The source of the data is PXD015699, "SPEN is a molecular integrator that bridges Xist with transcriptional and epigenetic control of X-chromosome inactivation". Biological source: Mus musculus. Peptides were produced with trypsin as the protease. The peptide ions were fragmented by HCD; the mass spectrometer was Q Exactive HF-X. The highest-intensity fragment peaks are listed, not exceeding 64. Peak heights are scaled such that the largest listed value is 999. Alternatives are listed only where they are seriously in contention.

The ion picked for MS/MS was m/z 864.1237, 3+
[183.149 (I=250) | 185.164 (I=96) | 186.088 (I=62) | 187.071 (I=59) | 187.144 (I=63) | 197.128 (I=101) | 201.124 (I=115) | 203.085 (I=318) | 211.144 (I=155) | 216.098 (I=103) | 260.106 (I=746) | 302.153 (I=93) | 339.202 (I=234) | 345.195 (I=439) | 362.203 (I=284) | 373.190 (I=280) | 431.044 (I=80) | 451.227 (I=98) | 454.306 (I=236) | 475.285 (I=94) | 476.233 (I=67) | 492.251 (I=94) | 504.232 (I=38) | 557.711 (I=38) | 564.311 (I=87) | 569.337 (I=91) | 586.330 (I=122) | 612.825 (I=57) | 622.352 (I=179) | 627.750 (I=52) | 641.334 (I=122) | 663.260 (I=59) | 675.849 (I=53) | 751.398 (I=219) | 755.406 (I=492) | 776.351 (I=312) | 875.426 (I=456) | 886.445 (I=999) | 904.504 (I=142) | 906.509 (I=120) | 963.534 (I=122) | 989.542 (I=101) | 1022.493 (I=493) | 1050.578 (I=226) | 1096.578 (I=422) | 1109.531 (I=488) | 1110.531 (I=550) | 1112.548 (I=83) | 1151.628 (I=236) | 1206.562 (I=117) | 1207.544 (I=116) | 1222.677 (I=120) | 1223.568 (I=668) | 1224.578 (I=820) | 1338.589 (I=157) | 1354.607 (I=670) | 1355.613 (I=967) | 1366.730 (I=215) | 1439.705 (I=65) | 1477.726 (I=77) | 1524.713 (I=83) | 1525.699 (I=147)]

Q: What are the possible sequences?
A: RGELLGEMPIQGSATSVLEFLSQK
Estimated confidence: 0.99

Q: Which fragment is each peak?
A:
m/z 362.20: y3
m/z 475.29: y4
m/z 622.35: y5
m/z 751.40: y6
m/z 963.53: y8
m/z 1050.58: y9
m/z 1151.63: y10
m/z 1222.68: y11
m/z 1366.73: y13
m/z 569.34: b5
m/z 755.41: b7
m/z 886.45: b8
m/z 492.25: b9^2
m/z 1096.58: b10
m/z 612.83: b11^2
m/z 641.33: b12^2
m/z 1439.71: b14
m/z 1477.73: y14-17
m/z 675.85: b13-18^2
m/z 216.10: GSA internal
m/z 339.20: PIQ internal

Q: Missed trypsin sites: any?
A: The chain stayed uncut after R1, which makes 1.

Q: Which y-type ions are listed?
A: y3, y4, y5, y6, y8, y9, y10, y11 and y13.

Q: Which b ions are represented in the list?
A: b5, b7, b8, b9, b10, b11, b12 and b14.

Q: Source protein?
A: G patch domain-containing protein 1 (Gpatch1, Q9DBM1), residues 419 to 442.